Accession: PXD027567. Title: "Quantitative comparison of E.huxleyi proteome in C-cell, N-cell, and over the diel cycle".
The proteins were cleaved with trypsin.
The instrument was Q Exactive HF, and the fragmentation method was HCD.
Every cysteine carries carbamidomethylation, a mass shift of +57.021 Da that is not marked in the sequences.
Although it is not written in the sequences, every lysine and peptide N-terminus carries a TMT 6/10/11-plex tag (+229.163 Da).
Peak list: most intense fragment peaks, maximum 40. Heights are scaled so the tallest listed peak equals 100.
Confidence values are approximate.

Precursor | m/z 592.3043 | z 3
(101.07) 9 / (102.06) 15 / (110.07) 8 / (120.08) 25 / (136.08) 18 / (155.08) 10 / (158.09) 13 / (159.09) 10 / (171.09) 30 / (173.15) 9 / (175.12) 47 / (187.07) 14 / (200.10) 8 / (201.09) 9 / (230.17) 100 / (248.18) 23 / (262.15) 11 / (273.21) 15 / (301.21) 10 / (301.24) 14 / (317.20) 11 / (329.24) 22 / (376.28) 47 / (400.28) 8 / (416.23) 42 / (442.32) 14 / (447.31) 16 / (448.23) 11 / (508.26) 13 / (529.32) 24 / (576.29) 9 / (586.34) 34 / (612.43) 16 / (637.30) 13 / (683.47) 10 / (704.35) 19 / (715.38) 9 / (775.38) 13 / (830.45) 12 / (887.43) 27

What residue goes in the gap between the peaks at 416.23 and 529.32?
The difference is 113.09, which corresponds to leucine or isoleucine (L/I), residue mass 113.08.

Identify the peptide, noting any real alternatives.
ADLGEDGLAGAQWSR
Assignment confidence: confident
Lower-ranked matches: none found

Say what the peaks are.
101.07 = imm. Q | 102.06 = imm. E | 158.09 = y1-NH3 | 159.09 = imm. W | 175.12 = y1 | 200.10 = internal-AGA | 230.17 = tag ion | 262.15 = y2 | 273.21 = a1 | 301.21 = b1 | 416.23 = b2 | 448.23 = y3 | 529.32 = b3 | 576.29 = y4 | 586.34 = b4 | 704.35 = y6 | 715.38 = b5 | 775.38 = y7 | 887.43 = b7

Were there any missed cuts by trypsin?
Zero missed sites.

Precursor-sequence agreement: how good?
Calc. m/z 592.3022, error +3.5 ppm.

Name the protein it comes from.
Uncharacterized protein (EMIHUDRAFT_423347, R1FB41), residues 45 to 59.

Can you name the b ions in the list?
b1, b2, b3, b4, b5 and b7.